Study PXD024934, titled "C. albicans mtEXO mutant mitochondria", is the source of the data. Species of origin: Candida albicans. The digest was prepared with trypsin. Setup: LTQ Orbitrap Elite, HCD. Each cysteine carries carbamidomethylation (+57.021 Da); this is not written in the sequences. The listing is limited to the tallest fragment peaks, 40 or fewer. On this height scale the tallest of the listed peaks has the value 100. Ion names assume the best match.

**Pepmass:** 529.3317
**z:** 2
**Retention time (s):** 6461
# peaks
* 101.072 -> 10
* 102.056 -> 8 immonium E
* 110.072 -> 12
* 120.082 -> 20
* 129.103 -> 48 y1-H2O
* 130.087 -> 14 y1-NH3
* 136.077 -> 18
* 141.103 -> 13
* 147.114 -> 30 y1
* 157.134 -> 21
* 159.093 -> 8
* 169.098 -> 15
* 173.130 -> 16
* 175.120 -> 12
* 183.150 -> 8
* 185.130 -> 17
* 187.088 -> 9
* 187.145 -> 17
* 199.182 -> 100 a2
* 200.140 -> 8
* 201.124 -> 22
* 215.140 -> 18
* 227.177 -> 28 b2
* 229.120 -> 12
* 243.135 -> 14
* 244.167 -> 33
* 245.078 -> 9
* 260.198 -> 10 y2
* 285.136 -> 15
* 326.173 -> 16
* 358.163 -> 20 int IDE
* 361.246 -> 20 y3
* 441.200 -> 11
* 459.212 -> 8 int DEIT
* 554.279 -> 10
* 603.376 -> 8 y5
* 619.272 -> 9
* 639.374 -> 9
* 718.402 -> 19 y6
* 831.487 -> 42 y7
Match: LIIDEITLK
Chance of being right: 0.99
Runners-up: nothing close
Formula: C49H88N10O15
Precursor mass error: +5.5 ppm
Explained intensity: 48%
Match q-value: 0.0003
Protein: Signal recognition particle receptor subunit beta (CAALFM_CR07660CA, Q59N43)
Position in protein: 128-136